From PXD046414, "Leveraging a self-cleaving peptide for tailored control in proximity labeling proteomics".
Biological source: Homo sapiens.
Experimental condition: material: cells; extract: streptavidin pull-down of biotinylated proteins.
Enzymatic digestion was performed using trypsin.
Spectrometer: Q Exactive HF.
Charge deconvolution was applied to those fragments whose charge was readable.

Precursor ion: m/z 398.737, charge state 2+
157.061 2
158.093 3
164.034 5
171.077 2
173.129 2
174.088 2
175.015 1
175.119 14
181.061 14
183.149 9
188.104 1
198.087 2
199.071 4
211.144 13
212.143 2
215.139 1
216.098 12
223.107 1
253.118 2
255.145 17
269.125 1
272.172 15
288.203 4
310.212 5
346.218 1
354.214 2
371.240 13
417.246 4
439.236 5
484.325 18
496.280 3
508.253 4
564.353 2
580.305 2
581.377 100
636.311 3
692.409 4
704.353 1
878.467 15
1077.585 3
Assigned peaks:
175.119	y(1) +R
272.172	y(2) +P
371.240	y(3) +V
484.325	y(4) +L
581.377	y(5) +P
216.098	b(2) +SQ
158.093	y(1)-17
255.145	y(2)-17
354.214	y(3)-17
564.353	y(5)-17
692.409	y(6)-17
198.087	b(2)-18
199.071	b(2)-17
188.104	a(2)
183.149	internal PL-28
211.144	internal PL
310.212	internal PLV
Leading candidate: SQPLVPR - 99%
Theoretical neutral mass: 795.4603 Da
Share of listed intensity explained: 74%
Protein: Mediator of RNA polymerase II transcription subunit 23 (MED23, Q9ULK4)
Species: Homo sapiens
Order not shown by the fragments: S1-Q2